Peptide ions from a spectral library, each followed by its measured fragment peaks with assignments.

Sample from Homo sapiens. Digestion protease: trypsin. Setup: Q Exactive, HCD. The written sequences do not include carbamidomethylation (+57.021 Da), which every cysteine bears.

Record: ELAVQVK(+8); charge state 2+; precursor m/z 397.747
> {552.358, 62} y5
> {481.321, 37} y4
> {395.269, 4}
> {382.253, 31} y3
> {367.234, 6}
> {365.226, 56} y3-NH3
> {364.243, 41} y3-H2O
> {327.203, 4} int. VQV
> {299.171, 56} int. AVQ
> {296.160, 8} b3-H2O
> {268.165, 9}
> {254.195, 42} y2
> {243.133, 5} b2
> {236.186, 5} y2-H2O
> {228.134, 35} int. VQ
> {225.123, 12} b2-H2O
> {215.139, 62} a2
> {211.641, 4}
> {211.107, 6}
> {210.123, 14}
> {200.139, 14} int. VQ-CO
> {197.128, 100}
> {185.127, 9} int. LA
> {183.113, 9}
> {182.128, 13}
> {181.097, 5}
> {171.112, 22} int. AV
> {170.117, 6}
> {157.133, 4} int. LA-CO
> {155.127, 37} y1
> {143.118, 44} int. AV-CO
> {141.066, 13}
> {137.116, 26} y1-H2O
> {137.103, 22}
> {129.102, 7}
> {129.066, 17}
> {120.081, 4}
> {110.071, 8}
> {102.055, 13} a1
> {101.071, 28} Imm-Q
Confidence: 99%

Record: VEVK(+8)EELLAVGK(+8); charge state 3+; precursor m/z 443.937
> {866.507, 8} y8
> {757.361, 9}
> {686.326, 10}
> {626.346, 15}
> {543.312, 19}
> {501.810, 9} y9 2+
> {500.248, 22}
> {495.336, 10} y5
> {397.206, 8}
> {382.253, 25} y4
> {359.027, 13}
> {333.174, 9}
> {311.216, 23} y3
> {258.144, 10}
> {244.107, 13}
> {233.164, 13}
> {229.118, 16} b2
> {227.081, 12}
> {216.113, 9}
> {212.148, 58} y2
> {211.143, 10}
> {201.123, 39} a2
> {194.139, 12} y2-H2O
> {185.127, 20}
> {183.149, 9}
> {183.113, 7}
> {170.060, 36}
> {159.091, 38}
> {155.127, 22} y1
> {144.080, 8}
> {143.118, 16}
> {137.116, 100} y1-H2O
> {137.103, 13}
> {132.081, 17}
> {130.065, 17}
> {129.102, 9}
> {129.066, 16}
> {120.081, 29}
> {102.055, 13} Imm-E
> {101.071, 14}
Confidence: 99%

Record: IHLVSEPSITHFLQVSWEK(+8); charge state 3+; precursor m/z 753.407
> {1282.648, 4} y10
> {1044.548, 11} y8
> {947.990, 5} y16 2+
> {899.436, 5}
> {898.458, 10} y15 2+
> {897.490, 9} y7
> {790.417, 22} y13 2+
> {715.705, 9} y18 3+
> {656.346, 5} y5
> {591.310, 9} y9 2+
> {557.278, 14} y4
> {463.299, 4} b4
> {385.171, 5}
> {364.233, 39} b3
> {284.169, 8} y2
> {280.164, 5}
> {274.119, 5} int. SW
> {266.157, 11} y2-H2O
> {251.149, 100} b2
> {234.123, 30}
> {228.134, 4} int. QV
> {223.155, 27} a2
> {217.080, 5} int. SE
> {215.139, 4} int. IT
> {213.159, 9} int. LV
> {185.164, 10} int. LV-CO
> {185.091, 4} int. PS
> {178.133, 4}
> {169.097, 8}
> {166.061, 44}
> {159.091, 26} Imm-W
> {155.126, 10} y1
> {137.116, 11} y1-H2O
> {137.103, 10}
> {136.075, 25}
> {130.065, 19}
> {129.102, 12}
> {120.081, 20} Imm-F
> {110.071, 60} Imm-H
> {102.055, 10} Imm-E
Confidence: 99%

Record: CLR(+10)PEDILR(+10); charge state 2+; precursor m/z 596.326
> {1007.572, 21}
> {979.524, 10}
> {963.480, 12}
> {894.436, 18} b7
> {850.391, 9}
> {807.468, 25}
> {781.351, 68} b6
> {752.416, 42} y6
> {679.413, 21}
> {587.312, 15} parent-H2O 2+
> {551.353, 47}
> {508.241, 13} int. R(+10)PED
> {440.230, 13} b3
> {411.294, 50} y3
> {280.188, 10}
> {272.160, 15}
> {258.143, 10}
> {254.149, 16}
> {246.126, 39} a2
> {235.107, 11}
> {207.113, 13}
> {201.123, 11}
> {200.139, 27}
> {197.128, 49}
> {185.127, 100} y1
> {183.113, 35}
> {182.128, 15}
> {173.128, 19}
> {169.133, 17}
> {167.103, 13}
> {157.133, 19}
> {147.112, 14}
> {137.116, 21}
> {136.075, 10}
> {133.043, 12} a1
> {130.086, 11}
> {129.102, 18}
> {120.095, 13}
> {120.081, 17}
> {101.071, 17}
Confidence: 95%